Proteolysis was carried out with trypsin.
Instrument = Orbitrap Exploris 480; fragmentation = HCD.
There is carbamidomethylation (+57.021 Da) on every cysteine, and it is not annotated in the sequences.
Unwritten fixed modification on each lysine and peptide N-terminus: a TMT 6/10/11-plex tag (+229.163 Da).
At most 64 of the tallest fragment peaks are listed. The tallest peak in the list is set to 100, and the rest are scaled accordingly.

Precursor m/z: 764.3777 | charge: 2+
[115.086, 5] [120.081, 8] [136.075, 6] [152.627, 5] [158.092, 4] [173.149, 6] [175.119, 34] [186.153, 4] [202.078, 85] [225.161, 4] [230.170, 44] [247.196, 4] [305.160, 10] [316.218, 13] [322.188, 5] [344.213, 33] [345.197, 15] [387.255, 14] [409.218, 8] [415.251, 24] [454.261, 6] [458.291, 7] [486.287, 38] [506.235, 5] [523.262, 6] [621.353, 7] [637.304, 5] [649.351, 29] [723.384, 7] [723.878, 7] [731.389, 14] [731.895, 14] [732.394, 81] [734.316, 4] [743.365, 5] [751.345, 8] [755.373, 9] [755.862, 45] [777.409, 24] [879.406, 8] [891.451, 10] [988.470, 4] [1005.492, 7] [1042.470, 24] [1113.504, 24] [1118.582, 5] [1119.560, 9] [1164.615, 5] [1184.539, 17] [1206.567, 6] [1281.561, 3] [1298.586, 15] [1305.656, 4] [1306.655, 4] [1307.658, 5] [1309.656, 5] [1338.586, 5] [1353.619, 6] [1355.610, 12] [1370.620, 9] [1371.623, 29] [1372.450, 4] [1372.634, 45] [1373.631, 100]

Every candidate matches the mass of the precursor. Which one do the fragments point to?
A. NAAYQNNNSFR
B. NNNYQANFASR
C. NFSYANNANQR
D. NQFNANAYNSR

NAAYQNNNSFR, choice A.

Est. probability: 0.99
Ions assigned: 175.119 y1 | 322.188 y2 | 409.218 y3 | 523.262 y4 | 637.304 y5 | 751.345 y6 | 879.406 y7 | 1042.470 y8 | 1113.504 y9 | 1184.539 y10 | 344.213 b1 | 415.251 b2 | 486.287 b3 | 649.351 b4 | 777.409 b5 | 891.451 b6 | 1005.492 b7 | 1206.567 b9 | 158.092 y1-NH3 | 305.160 y2-NH3 | 506.235 y4-NH3 | 734.316 y6-NH3 | 988.470 b7-NH3 | 316.218 a1 | 387.255 a2 | 458.291 a3 | 621.353 a4 | 755.373 p-H2O(2+) | 755.862 p-NH3(2+) | 120.081 Imm-F | 136.075 Imm-Y | 230.170 cleaved tag